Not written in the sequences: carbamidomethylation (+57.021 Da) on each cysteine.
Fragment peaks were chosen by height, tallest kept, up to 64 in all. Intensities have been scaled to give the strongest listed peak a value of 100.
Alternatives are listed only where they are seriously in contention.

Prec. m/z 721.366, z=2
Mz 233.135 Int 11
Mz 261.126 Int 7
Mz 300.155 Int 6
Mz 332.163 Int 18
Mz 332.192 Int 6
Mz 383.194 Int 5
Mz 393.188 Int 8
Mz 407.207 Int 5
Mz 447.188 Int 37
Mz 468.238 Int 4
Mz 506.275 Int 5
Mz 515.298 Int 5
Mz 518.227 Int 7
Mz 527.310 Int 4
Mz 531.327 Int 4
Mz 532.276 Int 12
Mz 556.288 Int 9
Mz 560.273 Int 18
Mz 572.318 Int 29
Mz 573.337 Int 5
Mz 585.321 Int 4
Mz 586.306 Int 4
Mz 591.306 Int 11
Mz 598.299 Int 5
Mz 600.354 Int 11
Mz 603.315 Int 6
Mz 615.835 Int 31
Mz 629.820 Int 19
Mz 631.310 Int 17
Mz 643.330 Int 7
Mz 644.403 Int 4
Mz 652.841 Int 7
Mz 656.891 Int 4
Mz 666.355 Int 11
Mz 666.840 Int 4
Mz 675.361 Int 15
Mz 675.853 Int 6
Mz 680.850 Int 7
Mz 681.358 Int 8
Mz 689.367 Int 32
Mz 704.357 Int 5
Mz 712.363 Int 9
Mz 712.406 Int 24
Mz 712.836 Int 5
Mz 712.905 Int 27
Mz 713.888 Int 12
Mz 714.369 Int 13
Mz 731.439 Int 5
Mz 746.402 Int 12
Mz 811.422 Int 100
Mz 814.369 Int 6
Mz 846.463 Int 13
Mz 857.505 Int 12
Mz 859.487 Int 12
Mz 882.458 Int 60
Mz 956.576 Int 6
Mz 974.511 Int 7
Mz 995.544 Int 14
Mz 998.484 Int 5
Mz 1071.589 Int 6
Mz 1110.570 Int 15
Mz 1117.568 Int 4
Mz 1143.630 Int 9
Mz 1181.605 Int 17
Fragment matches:
* 393.188 = y3
* 506.275 = y4
* 643.330 = y5
* 714.369 = y6
* 811.422 = y7
* 882.458 = y8
* 995.544 = y9
* 1110.570 = y10
* 1181.605 = y11
* 591.306 = y11++
* 261.126 = b2
* 332.163 = b3
* 447.188 = b4
* 560.273 = b5
* 631.310 = b6
* 383.194 = b4-CH4SO
* 532.276 = a5
* 603.315 = a6
* 689.367 = p-CH4SO++
* 712.363 = p-H2O++
* 300.155 = int. IAD
Best candidate: M(+15.99)IADIAPAHISMR 0.99
Measured neutral mass: 1440.717 Da; Order not fixed by the main ion series: M1-I2, S11-R13
Likely co-fragmented peptide: AIFHETDALIANK, charge 2, m/z 721.88; its peaks: y3 332.192, b5 598.299, b7 814.369, y9 974.511, b9 998.484

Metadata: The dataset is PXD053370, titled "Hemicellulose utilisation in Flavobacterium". The sample was prepared from Flavobacterium sp. F52. Peptides were produced with trypsin as the protease. Note that the instrument was Orbitrap Fusion.